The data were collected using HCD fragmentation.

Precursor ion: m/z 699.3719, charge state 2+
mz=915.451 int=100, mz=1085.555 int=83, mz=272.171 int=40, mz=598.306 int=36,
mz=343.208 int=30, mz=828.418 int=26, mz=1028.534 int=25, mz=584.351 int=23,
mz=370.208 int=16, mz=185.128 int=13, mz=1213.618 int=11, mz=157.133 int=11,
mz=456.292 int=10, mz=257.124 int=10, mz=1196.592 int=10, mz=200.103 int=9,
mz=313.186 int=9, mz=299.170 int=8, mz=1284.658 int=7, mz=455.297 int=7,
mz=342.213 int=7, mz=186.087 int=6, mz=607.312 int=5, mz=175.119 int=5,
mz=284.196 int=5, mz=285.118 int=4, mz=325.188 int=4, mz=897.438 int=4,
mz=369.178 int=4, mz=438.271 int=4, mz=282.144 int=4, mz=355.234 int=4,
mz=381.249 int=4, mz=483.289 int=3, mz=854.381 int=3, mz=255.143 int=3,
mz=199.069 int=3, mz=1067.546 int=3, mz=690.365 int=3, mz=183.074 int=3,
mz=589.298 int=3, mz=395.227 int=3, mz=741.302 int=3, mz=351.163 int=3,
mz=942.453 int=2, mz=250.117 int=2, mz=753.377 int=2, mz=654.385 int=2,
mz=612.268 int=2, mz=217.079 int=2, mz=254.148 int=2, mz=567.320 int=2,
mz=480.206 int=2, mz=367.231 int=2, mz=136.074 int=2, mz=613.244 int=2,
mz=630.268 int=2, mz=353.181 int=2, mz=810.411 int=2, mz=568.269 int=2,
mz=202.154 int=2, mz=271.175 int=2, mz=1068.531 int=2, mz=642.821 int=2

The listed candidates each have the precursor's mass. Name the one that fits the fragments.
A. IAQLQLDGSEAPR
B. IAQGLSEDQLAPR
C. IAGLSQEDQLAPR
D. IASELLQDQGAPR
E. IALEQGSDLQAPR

Candidate B. Tally of matched b and y ions: 10 for A, 17 for B, 13 for C, 8 for D and 9 for E.

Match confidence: firm
Marked peaks:
a2: 157.133
y1: 175.119
b2: 185.128
internal QG: 186.087
internal SE-H2O: 199.069
internal AQ: 200.103
internal SE: 217.079
y2-NH3: 255.143
internal AQG: 257.124
y2: 272.171
internal QGL: 299.170
b3: 313.186
a4: 342.213
y3: 343.208
b4-NH3: 353.181
b4: 370.208
a5: 455.297
y4: 456.292
b5: 483.289
y5-NH3: 567.320
y5: 584.351
y11-H2O²⁺: 598.306
y11²⁺: 607.312
p-H2O²⁺: 690.365
y7-H2O: 810.411
y7: 828.418
y8-H2O: 897.438
y8: 915.451
b9: 942.453
y9: 1028.534
y10-H2O: 1067.546
y10-NH3: 1068.531
y10: 1085.555
y11-NH3: 1196.592
y11: 1213.618
y12: 1284.658